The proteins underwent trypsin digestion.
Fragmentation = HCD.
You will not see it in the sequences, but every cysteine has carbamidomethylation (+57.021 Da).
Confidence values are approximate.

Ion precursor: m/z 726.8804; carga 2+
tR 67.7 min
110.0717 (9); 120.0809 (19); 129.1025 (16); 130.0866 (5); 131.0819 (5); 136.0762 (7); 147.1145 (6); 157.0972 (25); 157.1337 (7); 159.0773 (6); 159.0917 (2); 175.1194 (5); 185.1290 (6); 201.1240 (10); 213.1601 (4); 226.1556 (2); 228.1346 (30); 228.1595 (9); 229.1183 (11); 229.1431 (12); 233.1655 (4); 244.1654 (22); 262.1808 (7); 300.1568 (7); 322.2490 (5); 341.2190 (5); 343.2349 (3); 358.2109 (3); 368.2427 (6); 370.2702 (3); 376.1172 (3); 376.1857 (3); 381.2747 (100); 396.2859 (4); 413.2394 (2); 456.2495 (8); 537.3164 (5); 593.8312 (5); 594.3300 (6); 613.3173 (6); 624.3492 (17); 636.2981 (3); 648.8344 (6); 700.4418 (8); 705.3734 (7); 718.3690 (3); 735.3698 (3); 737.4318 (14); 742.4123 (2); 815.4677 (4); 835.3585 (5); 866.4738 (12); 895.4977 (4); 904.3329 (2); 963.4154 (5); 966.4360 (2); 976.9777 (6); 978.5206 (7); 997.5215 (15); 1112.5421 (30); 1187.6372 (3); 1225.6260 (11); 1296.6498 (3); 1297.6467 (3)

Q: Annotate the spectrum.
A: 147.1145 y1+ | 537.3164 y4+ | 624.3492 y5+ | 737.4318 y6+ | 866.4738 y7+ | 997.5215 y8+ | 1112.5421 y9+ | 1225.6260 y10+ | 613.3173 y10++ | 1296.6498 y11+ | 648.8344 y11++ | 157.0972 b1+ | 228.1346 b2+ | 341.2190 b3+ | 456.2495 b4+ | 130.0866 y1-NH3+ | 129.1025 a1+ | 718.3690 p-NH3++ | 300.1568 internal ALD | 376.1172 internal DME | 136.0762 imm(Y) | 1297.6467 y11+ iso1

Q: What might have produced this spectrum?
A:
1) (+43.01)-LALDMEISAYRK (prob. 0.99)